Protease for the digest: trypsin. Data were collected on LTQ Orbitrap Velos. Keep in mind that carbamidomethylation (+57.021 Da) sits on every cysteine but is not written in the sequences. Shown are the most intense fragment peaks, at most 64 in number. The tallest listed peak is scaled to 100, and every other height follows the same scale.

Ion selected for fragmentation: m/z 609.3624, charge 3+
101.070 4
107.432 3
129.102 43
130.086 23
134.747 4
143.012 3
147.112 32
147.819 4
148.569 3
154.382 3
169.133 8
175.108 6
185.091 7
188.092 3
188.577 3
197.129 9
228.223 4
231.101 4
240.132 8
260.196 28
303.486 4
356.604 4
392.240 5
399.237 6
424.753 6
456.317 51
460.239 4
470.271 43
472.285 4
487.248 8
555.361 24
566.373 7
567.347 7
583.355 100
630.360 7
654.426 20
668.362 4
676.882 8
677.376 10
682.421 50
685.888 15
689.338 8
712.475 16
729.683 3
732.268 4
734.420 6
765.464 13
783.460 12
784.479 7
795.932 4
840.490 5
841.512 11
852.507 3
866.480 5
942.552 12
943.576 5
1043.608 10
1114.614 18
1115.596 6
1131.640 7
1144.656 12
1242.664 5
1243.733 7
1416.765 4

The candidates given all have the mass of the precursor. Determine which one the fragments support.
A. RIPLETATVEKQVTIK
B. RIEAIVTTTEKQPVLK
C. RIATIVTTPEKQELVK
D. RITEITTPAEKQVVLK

The answer is B. How many b and y ions match? 3 for A, 19 for B, 5 for C and 4 for D.

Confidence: very strong
Explained peaks: 101.070 Imm-Q, 129.102 y1-H2O, 130.086 y1-NH3, 147.112 y1, 169.133 int(PV-CO), 197.129 int(PV), 260.196 y2, 392.240 b7(2+), 399.237 b3, 456.317 y4, 460.239 int(TTEK), 470.271 b4, 487.248 int(TEKQ), 555.361 a5, 567.347 y5-NH3, 583.355 b5, 654.426 a6, 676.882 b12-H2O(2+), 677.376 b12-NH3(2+), 682.421 b6, 685.888 b12(2+), 712.475 y6, 734.420 b13(2+), 765.464 b7-H2O, 783.460 b7, 840.490 b15(2+), 841.512 y7, 942.552 y8, 1043.608 y9, 1114.614 b10, 1144.656 y10, 1243.733 y11